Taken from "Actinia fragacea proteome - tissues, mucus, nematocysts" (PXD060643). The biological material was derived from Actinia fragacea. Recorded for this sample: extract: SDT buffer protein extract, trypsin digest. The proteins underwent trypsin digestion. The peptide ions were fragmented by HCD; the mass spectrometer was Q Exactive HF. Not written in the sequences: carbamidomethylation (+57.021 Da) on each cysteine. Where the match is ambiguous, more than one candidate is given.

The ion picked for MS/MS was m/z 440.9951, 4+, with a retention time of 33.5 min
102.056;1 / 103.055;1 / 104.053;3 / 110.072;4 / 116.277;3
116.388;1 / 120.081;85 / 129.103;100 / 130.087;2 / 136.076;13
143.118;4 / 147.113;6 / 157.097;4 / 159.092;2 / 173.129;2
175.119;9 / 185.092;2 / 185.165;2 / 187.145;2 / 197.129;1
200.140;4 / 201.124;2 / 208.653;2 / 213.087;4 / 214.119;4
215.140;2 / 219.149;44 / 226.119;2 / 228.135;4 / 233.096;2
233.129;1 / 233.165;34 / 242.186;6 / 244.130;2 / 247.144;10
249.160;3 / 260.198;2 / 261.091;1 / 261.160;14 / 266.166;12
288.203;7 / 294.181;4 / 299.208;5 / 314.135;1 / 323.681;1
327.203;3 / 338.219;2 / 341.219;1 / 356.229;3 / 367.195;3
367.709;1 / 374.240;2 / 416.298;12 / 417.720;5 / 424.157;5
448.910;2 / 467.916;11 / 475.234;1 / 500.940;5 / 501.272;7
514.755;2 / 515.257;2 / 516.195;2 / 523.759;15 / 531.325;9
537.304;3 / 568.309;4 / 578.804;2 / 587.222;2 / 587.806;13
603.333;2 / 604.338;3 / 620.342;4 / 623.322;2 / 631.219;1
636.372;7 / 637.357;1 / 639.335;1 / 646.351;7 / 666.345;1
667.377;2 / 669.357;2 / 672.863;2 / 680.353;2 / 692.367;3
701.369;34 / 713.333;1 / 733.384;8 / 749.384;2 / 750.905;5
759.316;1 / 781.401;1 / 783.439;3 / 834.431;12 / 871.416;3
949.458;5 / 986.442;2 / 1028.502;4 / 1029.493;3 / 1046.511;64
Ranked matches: {"IFVGGLKPDTSDDKIR": "99%"}
Mods: none | Formula: C78H129N21O25 | Calculated monoisotopic mass: 1759.9468 Da | Precursor error: +2.5 ppm | Explained intensity: 83% | Cleavages seen: 13 of 15 | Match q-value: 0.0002 | Source protein: Heterogeneous nuclear ribonucleoprotein D-like isoform X1 (LOC116293308, A0A6P8HNI8) | Location: 120-135 | Neutral mass: 1759.951 Da | Order not fixed by the main ion series: I1-F2, G5-L6
Fragment matches: 129.103: internal VG-CO, 120.081: imm(F), 1046.511: y9, 219.149: internal FV-CO, 701.369: y13(2+), 233.165: a2, 523.759: y9(2+), 261.160: b2, 587.806: y10(2+), 266.166: y4(2+), 834.431: y7, 416.298: y3, 467.916: y13(3+), 247.144: internal FV, 175.119: y1, 531.325: y4, 733.384: y6, 288.203: y2, 646.351: y5, 501.272: y14(3+)+i, 242.186: internal LK, 417.720: y7(2+), 949.458: y8, 299.208: internal GLK, 750.905: y14(2+), 500.940: y14(3+), 1028.502: y9-H2O, 157.097: internal VG, 228.135: internal GGL, 200.140: y3-NH3(2+), 214.119: internal VGG, 213.087: internal PD, 1029.493: y9-NH3, 692.367: y13-H2O(2+), 327.203: internal VGGL, 367.195: y6(2+), 356.229: internal GGLK, 208.653: y3(2+), 672.863: y12(2+), 515.257: y9-H2O(2+)+i, 578.804: y10-H2O(2+), 244.130: internal DK, 514.755: y9-H2O(2+), 185.092: internal PD-CO, 448.910: y12(3+), 516.195: internal PDTSD, 323.681: y5(2+), 475.234: y8(2+), 314.135: internal PDT, 631.219: internal PDTSDD